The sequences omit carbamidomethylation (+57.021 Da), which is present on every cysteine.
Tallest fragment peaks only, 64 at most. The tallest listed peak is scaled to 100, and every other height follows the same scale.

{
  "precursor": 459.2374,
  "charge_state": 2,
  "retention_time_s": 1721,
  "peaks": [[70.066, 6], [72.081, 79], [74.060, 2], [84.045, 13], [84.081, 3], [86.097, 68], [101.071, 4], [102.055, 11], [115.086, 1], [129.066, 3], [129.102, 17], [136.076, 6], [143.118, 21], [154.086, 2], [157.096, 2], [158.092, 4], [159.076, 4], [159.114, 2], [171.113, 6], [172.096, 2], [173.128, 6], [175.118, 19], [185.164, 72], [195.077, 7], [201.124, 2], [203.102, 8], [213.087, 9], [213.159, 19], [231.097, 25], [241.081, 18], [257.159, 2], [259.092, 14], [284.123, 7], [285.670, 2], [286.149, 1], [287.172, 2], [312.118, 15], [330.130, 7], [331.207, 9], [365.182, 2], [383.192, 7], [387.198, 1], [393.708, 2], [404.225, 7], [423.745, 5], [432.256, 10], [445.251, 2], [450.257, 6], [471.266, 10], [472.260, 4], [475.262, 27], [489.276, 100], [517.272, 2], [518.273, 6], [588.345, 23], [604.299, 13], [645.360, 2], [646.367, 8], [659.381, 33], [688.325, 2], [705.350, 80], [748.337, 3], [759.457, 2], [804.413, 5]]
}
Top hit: EEAVGTGVR
Confidence in the match: 99%
Other contenders: none
PTMs: none
Chemical formula: C37H64N12O15
Mass error: -1.3 ppm
Matched intensity: 52%
Species: Amycolatopsis mediterranei
Order not shown by the fragments: G7-V8
Identified fragments: 72.081 = immonium V | 74.060 = immonium T | 84.045 = immonium E-H2O | 102.055 = a1 | 129.102 = VG-CO internal | 143.118 = AV-CO internal | 157.096 = VG internal | 158.092 = y1-NH3 | 159.076 = GT internal | 171.113 = AV internal | 175.118 = y1 | 231.097 = a2 | 241.081 = b2-H2O | 257.159 = y2-NH3 | 259.092 = b2 | 285.670 = y6-H2O^2+ | 312.118 = b3-H2O | 330.130 = b3 | 331.207 = y3 | 432.256 = y4 | 471.266 = y5-H2O | 489.276 = y5 | 588.345 = y6 | 659.381 = y7
Apparently also in the isolation window: LVTEATQR (2+), giving 213.159 = b2 | 404.225 = y3 | 475.262 = y4 | 604.299 = y5 | 705.350 = y6 | 804.413 = y7

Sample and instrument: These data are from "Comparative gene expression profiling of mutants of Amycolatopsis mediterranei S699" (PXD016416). Species of origin: Amycolatopsis mediterranei S699. Conditions of this sample: material: cells. The protein sample was treated with trypsin for digestion. Data acquired on Q Exactive.